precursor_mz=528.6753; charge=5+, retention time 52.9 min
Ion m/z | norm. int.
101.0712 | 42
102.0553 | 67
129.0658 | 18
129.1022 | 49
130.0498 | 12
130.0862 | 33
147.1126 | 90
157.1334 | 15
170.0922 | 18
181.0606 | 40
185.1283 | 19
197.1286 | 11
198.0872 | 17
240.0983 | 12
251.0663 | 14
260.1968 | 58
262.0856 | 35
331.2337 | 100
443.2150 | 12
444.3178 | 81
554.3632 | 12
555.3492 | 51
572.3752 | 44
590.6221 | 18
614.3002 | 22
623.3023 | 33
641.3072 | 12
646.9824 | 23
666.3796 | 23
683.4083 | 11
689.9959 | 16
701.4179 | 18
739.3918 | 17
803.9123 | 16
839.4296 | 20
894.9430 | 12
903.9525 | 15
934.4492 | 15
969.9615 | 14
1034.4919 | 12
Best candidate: NM[Oxidation]EQTIKDLQHRLDEAEQIALK (very likely)
Theoretical neutral mass: 2638.3385 Da | Precursor error: +0.6 ppm | Intensity explained: 74% | Cleavages seen: 8 of 21 | Residues the ladder does not order: N1-M2, E3-E15
Labelled peaks: 331.2337 -> y3; 147.1126 -> y1; 444.3178 -> y4; 102.0553 -> imm E; 260.1968 -> y2; 555.3492 -> y5-NH3; 129.1022 -> y1-H2O; 572.3752 -> y5; 101.0712 -> imm Q; 262.0856 -> b2; 130.0862 -> y1-NH3; 623.3023 -> b15³⁺; 646.9824 -> b16³⁺; 185.1283 -> int(IA); 701.4179 -> y6; 198.0872 -> b2-CH4SO; 689.9959 -> b17³⁺; 157.1334 -> int(IA-CO); 934.4492 -> b15²⁺; 969.9615 -> b16²⁺; 1034.4919 -> b17²⁺; 683.4083 -> y6-H2O

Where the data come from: Sample origin: Homo sapiens. Sample conditions: material: right atrium biopsy; clinical group: mitral valve regurgitation; fraction: 11. Proteins were digested with trypsin. Which instrument and fragmentation? Q Exactive and HCD.